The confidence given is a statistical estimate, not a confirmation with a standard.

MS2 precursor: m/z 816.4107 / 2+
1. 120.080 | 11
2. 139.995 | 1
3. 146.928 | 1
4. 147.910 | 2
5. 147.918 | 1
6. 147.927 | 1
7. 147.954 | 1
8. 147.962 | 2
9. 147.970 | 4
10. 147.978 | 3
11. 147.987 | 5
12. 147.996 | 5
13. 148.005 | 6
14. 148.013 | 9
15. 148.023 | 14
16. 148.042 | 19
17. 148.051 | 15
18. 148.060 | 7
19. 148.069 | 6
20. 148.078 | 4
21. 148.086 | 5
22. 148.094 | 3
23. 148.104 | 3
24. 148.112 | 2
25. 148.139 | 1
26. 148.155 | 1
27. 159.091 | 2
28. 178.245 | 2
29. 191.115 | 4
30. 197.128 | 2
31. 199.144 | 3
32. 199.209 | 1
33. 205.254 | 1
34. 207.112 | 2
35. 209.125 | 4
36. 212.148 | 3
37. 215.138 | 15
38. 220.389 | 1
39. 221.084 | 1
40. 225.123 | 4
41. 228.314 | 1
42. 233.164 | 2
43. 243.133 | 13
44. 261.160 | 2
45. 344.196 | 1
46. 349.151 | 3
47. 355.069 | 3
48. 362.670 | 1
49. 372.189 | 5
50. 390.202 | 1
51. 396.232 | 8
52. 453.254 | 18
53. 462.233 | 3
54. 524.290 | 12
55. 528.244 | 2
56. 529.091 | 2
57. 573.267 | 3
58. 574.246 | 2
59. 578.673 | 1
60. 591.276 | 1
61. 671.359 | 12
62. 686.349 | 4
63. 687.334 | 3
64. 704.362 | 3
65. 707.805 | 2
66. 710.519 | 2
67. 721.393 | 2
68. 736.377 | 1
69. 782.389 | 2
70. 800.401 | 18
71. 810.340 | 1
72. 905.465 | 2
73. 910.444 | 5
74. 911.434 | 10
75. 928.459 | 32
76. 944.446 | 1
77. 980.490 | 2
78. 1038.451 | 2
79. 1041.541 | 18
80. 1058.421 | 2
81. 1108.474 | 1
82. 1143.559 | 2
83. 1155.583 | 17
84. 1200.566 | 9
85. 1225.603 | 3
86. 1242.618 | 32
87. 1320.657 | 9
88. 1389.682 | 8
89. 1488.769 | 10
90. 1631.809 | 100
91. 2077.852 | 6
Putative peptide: ELFSNLQEFAGPSGK[+8.0142], confident, 99%
Modified residues: a heavy SILAC label on K15 | Elemental formula: C67[13C]6H110N16[15N]2O24 | Error: -0.9 ppm | Backbone bonds with an ion: 11 of 14 | Organism: Homo sapiens | Neutral mass: 1630.807 Da | Stretches of unproven order: E1-L2, P12-S13, G14-K15
Fragment assignments: 1631.809 = p, 1242.618 = y12, 928.459 = y9, 453.254 = y5, 1041.541 = y10, 800.401 = y8, 1155.583 = y11, 215.138 = a2, 243.133 = b2, 671.359 = y7, 524.290 = y6, 120.080 = imm(F), 911.434 = y9-NH3, 1389.682 = y13, 396.232 = y4, 372.189 = b3-H2O, 910.444 = y9-H2O, 686.349 = b6-H2O, 225.123 = b2-H2O, 349.151 = internal-FSN, 573.267 = b5-H2O, 687.334 = b6-NH3, 212.148 = y2, 704.362 = b6, 462.233 = internal-LFSN, 574.246 = b5-NH3, 233.164 = internal-LF-CO, 782.389 = y8-H2O, 261.160 = internal-LF, 591.276 = b5, 390.202 = b3

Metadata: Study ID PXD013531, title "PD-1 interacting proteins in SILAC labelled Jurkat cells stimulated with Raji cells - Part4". Sample species: Homo sapiens. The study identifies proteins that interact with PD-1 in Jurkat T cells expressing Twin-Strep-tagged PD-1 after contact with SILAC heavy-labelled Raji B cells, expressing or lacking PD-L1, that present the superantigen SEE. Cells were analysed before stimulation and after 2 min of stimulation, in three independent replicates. The sample: strain: Jurkat T cells with heavy-labelled Raji B cells; material: PD-1-OST affinity-purified complexes from cell lysate; extract: Strep-Tactin affinity purification. The protease used was trypsin. The instrument in this experiment was Orbitrap Fusion Lumos. The peak lists were processed by MaxQuant, which moves fragments of known charge to their 1+ m/z.